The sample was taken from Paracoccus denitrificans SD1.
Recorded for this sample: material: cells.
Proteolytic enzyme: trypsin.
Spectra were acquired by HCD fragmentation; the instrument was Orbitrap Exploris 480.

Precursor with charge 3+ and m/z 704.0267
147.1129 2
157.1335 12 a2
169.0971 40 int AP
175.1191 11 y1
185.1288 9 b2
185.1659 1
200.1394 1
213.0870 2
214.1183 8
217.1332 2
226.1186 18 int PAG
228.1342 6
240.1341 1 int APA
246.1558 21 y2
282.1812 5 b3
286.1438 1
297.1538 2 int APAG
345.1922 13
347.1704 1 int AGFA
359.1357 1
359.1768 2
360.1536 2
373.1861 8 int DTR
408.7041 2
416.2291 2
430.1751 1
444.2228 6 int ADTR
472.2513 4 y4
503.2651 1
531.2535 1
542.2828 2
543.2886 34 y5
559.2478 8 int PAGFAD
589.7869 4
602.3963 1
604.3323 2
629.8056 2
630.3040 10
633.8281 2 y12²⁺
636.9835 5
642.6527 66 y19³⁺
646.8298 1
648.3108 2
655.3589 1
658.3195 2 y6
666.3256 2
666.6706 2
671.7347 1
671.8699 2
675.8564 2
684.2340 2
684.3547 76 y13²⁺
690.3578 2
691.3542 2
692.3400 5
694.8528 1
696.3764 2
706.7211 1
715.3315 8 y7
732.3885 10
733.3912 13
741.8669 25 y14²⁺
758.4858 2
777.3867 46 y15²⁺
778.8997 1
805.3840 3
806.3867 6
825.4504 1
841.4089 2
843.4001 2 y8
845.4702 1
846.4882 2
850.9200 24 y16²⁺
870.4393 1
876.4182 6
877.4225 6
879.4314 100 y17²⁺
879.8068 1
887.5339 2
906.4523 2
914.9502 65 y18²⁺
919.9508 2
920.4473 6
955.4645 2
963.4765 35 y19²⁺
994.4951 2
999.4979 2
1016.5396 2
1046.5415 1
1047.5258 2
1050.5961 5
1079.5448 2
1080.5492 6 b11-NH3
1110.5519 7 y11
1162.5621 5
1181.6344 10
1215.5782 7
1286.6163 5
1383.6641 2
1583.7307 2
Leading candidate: LAPAGFADTRPVAQGDAPEAR, 0.99
Mods: none; Bonds covered: 16 of 20; Source protein: OmpA/MotB domain protein (Pden_1404, A1B1W1); Species: Paracoccus denitrificans; Order taken from the database: L1-A2, P11-A13, P18-E19